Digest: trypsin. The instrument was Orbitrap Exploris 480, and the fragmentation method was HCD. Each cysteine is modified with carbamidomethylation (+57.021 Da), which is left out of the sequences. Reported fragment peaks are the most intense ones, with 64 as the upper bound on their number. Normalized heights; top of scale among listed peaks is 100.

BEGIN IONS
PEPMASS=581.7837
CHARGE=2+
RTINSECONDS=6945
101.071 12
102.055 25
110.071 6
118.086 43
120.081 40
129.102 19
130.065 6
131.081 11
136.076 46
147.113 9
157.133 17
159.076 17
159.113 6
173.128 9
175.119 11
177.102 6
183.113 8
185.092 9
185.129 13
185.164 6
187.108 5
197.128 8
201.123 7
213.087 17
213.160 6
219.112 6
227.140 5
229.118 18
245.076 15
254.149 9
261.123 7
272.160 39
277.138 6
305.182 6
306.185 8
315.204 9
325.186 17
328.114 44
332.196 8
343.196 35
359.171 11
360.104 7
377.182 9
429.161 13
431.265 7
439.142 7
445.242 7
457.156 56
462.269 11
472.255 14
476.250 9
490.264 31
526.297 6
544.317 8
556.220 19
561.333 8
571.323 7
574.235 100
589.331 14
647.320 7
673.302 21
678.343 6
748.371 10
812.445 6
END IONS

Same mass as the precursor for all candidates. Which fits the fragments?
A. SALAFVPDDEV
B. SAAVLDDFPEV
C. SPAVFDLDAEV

Which one? A, SALAFVPDDEV. Matched fragment ions of the b and y series: 8 for A, 2 for B and 2 for C.

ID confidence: 0.99
Marked peaks: y(1) 118.086, y(5) 574.235, y(6) 673.302, b(2) 159.076, b(3) 272.160, b(4) 343.196, b(5) 490.264, b(6) 589.331, y(2)-H2O 229.118, y(5)-H2O 556.220, b(3)-H2O 254.149, b(4)-H2O 325.186, b(5)-H2O 472.255, b(6)-H2O 571.323, a(2) 131.081, a(4) 315.204, a(5) 462.269, int(AL-CO) 157.133, int(PD-CO) 185.092, int(AL) 185.129, int(VP) 197.128, int(PD) 213.087, int(AF) 219.112, int(DE) 245.076, int(PDD) 328.114, int(LAF) 332.196, int(DDE) 360.104, int(LAFV) 431.265, int(PDDE) 457.156, E immonium 102.055, F immonium 120.081